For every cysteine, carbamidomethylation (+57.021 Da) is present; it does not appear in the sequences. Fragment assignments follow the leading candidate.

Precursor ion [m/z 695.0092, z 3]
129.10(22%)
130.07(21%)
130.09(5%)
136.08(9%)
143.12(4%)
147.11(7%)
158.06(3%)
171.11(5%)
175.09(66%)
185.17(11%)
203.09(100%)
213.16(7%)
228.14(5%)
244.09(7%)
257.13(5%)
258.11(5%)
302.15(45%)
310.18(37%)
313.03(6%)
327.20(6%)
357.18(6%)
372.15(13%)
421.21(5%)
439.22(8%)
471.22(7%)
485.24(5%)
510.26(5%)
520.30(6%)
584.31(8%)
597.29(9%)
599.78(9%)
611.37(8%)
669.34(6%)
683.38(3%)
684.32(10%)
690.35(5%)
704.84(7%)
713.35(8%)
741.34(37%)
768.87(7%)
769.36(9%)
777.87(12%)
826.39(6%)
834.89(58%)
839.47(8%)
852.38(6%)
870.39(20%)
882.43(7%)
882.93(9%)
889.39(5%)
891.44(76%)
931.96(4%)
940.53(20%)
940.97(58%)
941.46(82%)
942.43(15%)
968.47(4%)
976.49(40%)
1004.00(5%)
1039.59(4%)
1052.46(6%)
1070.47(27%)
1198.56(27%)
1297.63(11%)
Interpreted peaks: 147.11 = y1+ +K | 310.18 = y2+ +Y | 439.22 = y3+ +E | 510.26 = y4+ +A | 597.29 = y5+ +S | 684.32 = y6+ +S | 741.34 = y7+ +G | 870.39 = y8+ +E | 1070.47 = y10+ +EA | 1198.56 = y11+ +K | 599.78 = y11++ | 1297.63 = y12+ +V | 713.35 = y13++ +Q | 777.87 = y14++ +E | 834.89 = y15++ +N | 891.44 = y16++ +L | 940.97 = y17++ +V | 976.49 = y18++ +A | 203.09 = b2+ +MA | 302.15 = b3+ +V | 129.10 = y1-H2O+ | 130.09 = y1-NH3+ | 421.21 = y3-H2O+ | 852.38 = y8-H2O+ | 1052.46 = y10-H2O+ | 704.84 = y13-NH3++ | 768.87 = y14-H2O++ | 826.39 = y15-NH3++ | 882.43 = y16-H2O++ | 931.96 = y17-H2O++ | 769.36 = b7-NH3+ | 175.09 = a2+ | 143.12 = int AV-CO | 171.11 = int AV | 185.17 = int VL-CO | 213.16 = int VL | 228.14 = int LN | 244.09 = int NE | 258.11 = int EQ | 327.20 = int VLN | 357.18 = int LNE | 372.15 = int NEQ | 471.22 = int NEQV | 485.24 = int LNEQ | 136.08 = immonium Y | 882.93 = y16-H2O++ M+1 | 941.46 = y17++ M+1
Top candidate: MAVLNEQVKEAEGSSAEYK
Probability: 99%
Mods: none
Chemical formula: C88H143N23O33S
Bond coverage: 17 of 18
Protein: Nuclear autoantigenic sperm protein (NASP, P49321)
Location: 618-636
Observed mass: 2082.006 Da
Residues the ladder does not order: E10-A11

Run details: Sample source (organism): Homo sapiens. The peptides result from digestion with trypsin. The fragmentation method was HCD.